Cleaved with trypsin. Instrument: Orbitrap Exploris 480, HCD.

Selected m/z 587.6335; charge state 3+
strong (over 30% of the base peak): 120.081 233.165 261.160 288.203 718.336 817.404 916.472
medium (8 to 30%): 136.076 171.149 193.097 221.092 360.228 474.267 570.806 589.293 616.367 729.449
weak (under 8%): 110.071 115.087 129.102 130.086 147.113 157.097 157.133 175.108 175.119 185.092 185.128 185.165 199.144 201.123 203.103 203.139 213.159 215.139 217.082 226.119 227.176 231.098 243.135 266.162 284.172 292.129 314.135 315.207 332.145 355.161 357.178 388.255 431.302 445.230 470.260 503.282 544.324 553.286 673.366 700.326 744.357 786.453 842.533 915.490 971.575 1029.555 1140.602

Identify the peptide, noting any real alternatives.
1. GYALSEPQEIEFIHK - 0.99

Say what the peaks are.
mz,ion
147.113,y1
284.172,y2
544.324,y4
673.366,y5
786.453,y6
915.490,y7
1140.602,y9
570.806,y9^2+
221.092,b2
292.129,b3
718.336,b7
129.102,y1-H2O
130.086,y1-NH3
266.162,y2-H2O
700.326,b7-H2O
193.097,a2
314.135,int SEP
355.161,int EPQ
744.357,int PQEIEF
110.071,Imm-H
120.081,Imm-F
136.076,Imm-Y
Further peaks fit a co-eluting peptide: TTEIILDQIK (2+, m/z 587.34): b2 203.103, b3 332.145, y3 388.255, b4 445.230, y4 503.282, y5 616.367, y6 729.449, y7 842.533, y8 971.575